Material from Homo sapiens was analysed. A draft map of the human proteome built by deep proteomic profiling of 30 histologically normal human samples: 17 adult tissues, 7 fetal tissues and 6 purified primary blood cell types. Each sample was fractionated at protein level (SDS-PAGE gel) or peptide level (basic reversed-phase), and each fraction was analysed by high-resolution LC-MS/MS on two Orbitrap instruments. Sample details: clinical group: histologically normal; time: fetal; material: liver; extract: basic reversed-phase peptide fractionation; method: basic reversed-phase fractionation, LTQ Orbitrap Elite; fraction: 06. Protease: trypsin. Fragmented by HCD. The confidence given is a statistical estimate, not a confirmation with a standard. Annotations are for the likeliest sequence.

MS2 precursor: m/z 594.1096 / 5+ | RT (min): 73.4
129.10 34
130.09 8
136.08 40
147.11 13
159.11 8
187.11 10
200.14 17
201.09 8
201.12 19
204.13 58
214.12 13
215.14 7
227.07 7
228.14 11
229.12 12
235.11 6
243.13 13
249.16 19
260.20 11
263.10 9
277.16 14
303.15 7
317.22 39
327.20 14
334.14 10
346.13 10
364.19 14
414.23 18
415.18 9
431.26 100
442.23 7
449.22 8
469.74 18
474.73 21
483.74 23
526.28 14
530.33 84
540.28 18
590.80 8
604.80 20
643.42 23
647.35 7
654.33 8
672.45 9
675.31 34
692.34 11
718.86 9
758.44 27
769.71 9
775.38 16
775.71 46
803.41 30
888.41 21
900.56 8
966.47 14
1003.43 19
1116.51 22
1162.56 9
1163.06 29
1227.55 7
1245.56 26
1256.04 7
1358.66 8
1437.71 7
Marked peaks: {"129.10": "y1-H2O", "130.09": "y1-NH3", "136.08": "immonium Y", "147.11": "y1", "159.11": "y3^2", "187.11": "y2-NH3", "200.14": "NL-CO internal", "201.12": "LD-CO internal", "204.13": "y2", "214.12": "VN internal", "215.14": "LT internal", "228.14": "NL internal", "229.12": "LD internal", "243.13": "IE internal", "249.16": "YI-CO internal", "277.16": "YI internal", "303.15": "b2-NH3", "317.22": "y3", "327.20": "LVN internal", "346.13": "TED internal", "414.23": "y4-NH3", "415.18": "ELDG internal", "431.26": "y4", "442.23": "DLVN internal", "449.22": "b3", "474.73": "b7-H2O^2", "483.74": "b7^2", "530.33": "y5", "540.28": "b8^2", "604.80": "b9^2", "643.42": "y6", "675.31": "b5", "718.86": "b11^2", "758.44": "y7", "775.38": "b19^3", "803.41": "b6", "966.47": "b7", "1162.56": "b19^2"}
First choice: YREPEKYIELDGDRLTTEDLVNLGK [99%]
Modifications: none | Elemental formula: C130H208N34O45 | Calculated mass: 2965.5033 Da | Mass error: +2.8 ppm | Matched intensity: 70% | Protein: Histidine ammonia-lyase (HAL, P42357) | Position in protein: 107-131